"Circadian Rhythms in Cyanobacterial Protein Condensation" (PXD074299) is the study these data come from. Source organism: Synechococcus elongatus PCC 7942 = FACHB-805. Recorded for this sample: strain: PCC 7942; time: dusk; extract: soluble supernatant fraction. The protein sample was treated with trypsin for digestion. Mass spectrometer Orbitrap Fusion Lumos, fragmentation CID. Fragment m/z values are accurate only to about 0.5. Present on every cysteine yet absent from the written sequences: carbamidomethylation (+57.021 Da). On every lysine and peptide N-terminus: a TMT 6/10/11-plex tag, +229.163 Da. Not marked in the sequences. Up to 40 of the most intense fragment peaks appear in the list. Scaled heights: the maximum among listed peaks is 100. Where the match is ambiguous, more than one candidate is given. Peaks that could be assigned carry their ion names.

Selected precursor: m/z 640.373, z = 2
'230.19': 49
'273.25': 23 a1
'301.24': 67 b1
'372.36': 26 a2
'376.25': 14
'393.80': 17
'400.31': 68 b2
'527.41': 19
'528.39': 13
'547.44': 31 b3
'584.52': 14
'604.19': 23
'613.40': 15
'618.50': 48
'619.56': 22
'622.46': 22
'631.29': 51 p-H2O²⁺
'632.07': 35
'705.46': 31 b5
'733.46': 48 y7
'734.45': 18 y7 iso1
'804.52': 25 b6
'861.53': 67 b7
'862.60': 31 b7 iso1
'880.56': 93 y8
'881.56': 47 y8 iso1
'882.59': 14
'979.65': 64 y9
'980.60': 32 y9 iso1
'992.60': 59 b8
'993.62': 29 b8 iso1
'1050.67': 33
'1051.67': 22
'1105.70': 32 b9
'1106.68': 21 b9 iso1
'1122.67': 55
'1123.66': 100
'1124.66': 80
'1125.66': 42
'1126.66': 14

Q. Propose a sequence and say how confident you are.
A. AVFGTVGMIR (prob. 0.99)

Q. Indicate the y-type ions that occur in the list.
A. y7, y8 and y9.

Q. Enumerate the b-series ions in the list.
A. b1, b2, b3, b5, b6, b7, b8 and b9.

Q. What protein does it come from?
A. Single-stranded nucleic acid binding R3H (Synpcc7942_0625, Q31QL2), residues 127 to 136 (shared; other genes: 1).